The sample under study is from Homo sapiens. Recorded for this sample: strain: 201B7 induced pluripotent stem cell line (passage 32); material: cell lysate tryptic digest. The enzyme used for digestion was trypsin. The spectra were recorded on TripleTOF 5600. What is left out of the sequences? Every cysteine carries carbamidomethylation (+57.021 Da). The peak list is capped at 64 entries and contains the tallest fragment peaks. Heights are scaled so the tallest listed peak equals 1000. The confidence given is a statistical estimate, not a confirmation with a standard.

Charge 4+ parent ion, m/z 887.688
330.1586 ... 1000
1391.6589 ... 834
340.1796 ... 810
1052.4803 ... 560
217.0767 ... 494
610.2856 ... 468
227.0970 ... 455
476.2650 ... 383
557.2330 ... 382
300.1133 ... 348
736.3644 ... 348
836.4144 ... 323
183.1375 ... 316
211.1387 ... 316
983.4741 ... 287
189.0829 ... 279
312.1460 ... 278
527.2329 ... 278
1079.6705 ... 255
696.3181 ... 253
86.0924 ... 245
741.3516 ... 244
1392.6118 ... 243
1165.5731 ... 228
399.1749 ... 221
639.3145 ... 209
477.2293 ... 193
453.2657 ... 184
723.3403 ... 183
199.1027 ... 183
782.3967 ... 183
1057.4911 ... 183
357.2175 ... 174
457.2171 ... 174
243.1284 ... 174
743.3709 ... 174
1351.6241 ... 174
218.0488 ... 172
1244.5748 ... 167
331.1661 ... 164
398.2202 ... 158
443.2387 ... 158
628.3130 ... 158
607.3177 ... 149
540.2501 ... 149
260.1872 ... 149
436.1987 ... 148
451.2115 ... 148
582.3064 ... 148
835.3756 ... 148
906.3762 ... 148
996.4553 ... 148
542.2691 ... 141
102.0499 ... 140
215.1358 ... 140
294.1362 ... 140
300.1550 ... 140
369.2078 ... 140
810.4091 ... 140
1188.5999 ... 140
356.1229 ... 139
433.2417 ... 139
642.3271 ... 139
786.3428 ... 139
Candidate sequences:
#1 SELLFPSDVQTLSTGEPLELPELGCVEMTDLK 60%
Peak annotations:
y4	476.2650
y5	607.3177
y6	736.3644
y9	1052.4803
y10	1165.5731
y12	1391.6589
y12²⁺	696.3181
y3-H2O	357.2175
y19-NH3²⁺	1057.4911